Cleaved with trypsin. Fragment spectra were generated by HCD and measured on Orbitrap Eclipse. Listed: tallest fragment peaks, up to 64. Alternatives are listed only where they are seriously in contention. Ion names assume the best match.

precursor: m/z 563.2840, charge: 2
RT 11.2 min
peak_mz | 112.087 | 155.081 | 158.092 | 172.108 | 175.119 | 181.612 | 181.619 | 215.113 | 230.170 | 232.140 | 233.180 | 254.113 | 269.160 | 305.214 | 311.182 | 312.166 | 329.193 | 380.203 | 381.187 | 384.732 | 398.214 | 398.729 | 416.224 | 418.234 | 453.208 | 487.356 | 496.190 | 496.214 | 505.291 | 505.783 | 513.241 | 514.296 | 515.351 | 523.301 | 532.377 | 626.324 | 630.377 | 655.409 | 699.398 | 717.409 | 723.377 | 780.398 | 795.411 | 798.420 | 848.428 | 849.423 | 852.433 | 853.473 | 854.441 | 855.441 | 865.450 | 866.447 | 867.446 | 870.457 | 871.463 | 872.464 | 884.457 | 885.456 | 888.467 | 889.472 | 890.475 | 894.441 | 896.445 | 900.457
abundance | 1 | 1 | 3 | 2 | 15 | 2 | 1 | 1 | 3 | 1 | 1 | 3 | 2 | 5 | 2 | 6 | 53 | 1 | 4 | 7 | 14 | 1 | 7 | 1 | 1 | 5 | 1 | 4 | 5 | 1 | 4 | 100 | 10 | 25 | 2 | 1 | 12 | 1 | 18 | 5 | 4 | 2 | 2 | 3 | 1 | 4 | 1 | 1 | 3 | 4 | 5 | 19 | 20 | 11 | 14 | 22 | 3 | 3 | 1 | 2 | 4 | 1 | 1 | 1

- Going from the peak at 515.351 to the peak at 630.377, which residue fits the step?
  It works out to 115.026, which fits aspartate (D) (residue mass 115.027).

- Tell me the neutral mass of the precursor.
  1124.553 Da, where the mass equals 2 times (m/z − 1.00728).

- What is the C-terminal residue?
  R = arginine.

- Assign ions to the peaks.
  {"y1 +R": 175.119, "y2 +G": 232.140, "y3 +P": 329.193, "y4 +S[Phospho]": 496.190, "b2 +[TMTpro]-PL": 515.351, "b3 +D": 630.377, "y1-NH3": 158.092, "y2-NH3": 215.113, "y3-H2O": 311.182, "y3-NH3": 312.166, "y4-H3PO4": 398.214, "y5-H3PO4": 513.241, "y6-H3PO4": 626.324, "b4-H3PO4": 699.398, "b6-H3PO4": 853.473, "a2": 487.356, "prec-H3PO4++": 514.296, "internal-PG": 155.081, "R-NH3 immonium": 112.087, "cleaved tag": 305.214}

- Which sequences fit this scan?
  [TMTpro]-PLDS[Phospho]PGR (firm, 99%)

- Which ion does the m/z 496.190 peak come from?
  m/z 496.190 is assigned as y4, that is, the last 4 residues (SPGR), charge 1+.

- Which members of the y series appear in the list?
  y1, y2, y3 and y4.

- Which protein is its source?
  Thyroid receptor-interacting protein 11 (TRIP11, Q15643), residues 1888 to 1894.

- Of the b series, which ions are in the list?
  b2 and b3.